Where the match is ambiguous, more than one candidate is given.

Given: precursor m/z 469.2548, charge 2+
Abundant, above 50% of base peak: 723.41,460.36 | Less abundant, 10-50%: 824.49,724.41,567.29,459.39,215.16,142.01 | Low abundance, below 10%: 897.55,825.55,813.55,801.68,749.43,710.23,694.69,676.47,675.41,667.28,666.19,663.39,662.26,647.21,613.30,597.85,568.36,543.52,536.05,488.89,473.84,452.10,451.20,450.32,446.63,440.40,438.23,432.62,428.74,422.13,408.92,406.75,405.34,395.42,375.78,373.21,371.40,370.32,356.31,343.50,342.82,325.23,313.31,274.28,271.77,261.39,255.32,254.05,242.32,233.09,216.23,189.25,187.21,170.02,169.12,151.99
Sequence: ITGVGDFTK
Certainty: secure, 99%
Mods: none | Formula: C42H68N10O14 | Calculated mass: 936.4916 Da | Intensity explained: 60% | Protein match: Carbohydrate-binding module family 13 protein (M408DRAFT_26567, A0A0C2WEV1) | Location: 253-261 | Protein's organism: Serendipita vermifera | Residues the ladder does not order: G3-V4, G5-D6, F7-K9
Fragment annotation:
* 187.21 = a2+
* 215.16 = b2+
* 371.40 = b4+
* 395.42 = y3+
* 460.36 = precursor-H2O++
* 567.29 = y5+
* 568.36 = y5+ isotope
* 723.41 = y7+
* 724.41 = y7+ isotope
* 824.49 = y8+
* 825.55 = y8+ isotope

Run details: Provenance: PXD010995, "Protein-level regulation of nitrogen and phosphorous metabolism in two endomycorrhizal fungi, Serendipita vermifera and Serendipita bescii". The sample was obtained from Serendipita vermifera MAFF 305830. The protease used was trypsin. Fragment m/z values are accurate only to about 0.5.